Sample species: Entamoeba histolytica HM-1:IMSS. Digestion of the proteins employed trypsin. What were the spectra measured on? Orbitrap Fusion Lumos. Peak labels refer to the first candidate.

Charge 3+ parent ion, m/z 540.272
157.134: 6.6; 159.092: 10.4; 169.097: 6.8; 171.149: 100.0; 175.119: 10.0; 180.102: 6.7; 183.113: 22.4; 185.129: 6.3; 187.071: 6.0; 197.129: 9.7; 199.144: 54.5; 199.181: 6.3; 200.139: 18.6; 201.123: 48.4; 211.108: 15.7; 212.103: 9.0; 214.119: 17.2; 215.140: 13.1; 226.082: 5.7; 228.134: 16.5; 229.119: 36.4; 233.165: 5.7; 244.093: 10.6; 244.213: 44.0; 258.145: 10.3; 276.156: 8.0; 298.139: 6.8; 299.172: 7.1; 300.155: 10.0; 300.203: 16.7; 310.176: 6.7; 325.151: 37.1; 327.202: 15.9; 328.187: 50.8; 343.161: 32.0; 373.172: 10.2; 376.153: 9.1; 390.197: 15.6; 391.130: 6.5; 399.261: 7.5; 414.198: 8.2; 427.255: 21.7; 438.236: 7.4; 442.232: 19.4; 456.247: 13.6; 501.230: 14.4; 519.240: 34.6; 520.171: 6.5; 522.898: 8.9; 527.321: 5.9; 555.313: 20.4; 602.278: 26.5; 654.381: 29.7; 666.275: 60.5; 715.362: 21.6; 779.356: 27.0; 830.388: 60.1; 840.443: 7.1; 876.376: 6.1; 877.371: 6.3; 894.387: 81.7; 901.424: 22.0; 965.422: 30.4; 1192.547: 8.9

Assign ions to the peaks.
157.134: internal LA-CO
171.149: a2
185.129: internal LA
187.071: internal AD
199.144: b2
200.139: internal NL-CO
201.123: internal VE-CO
211.108: internal VE-H2O
214.119: internal VN
226.082: internal EN-H2O
228.134: internal NL
229.119: internal VE
244.093: internal EN
258.145: y2-H2O
276.156: y2
299.172: internal NLA
300.155: internal LAD
310.176: b3-H2O
325.151: internal EVN-H2O
327.202: internal VNL
328.187: b3
343.161: internal EVN
373.172: y3-NH3
376.153: internal DLM(ox)
390.197: y3
391.130: internal M(ox)EN
399.261: a4
414.198: internal NLAD
427.255: b4
442.232: internal VEVN
456.247: internal EVNL
501.230: y4-H2O
519.240: y4
520.171: internal M(ox)ENE
602.278: y5-CH4SO
654.381: b6
666.275: y5
715.362: y6-CH4SO
779.356: y6
830.388: y7-CH4SO
840.443: b8
876.376: y7-H2O
877.371: y7-H2O M+1
894.387: y7
901.424: y8-CH4SO
965.422: y8
1192.547: y10

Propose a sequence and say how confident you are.
VVEVNLADLM(ox)ENEK [0.99]

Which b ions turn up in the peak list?
b2, b3, b4, b6 and b8.

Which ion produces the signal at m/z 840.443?
m/z 840.443 is assigned as b8, that is, the first 8 residues (VVEVNLAD), charge 1+.

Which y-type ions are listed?
y2, y3, y4, y5, y6, y7, y8 and y10.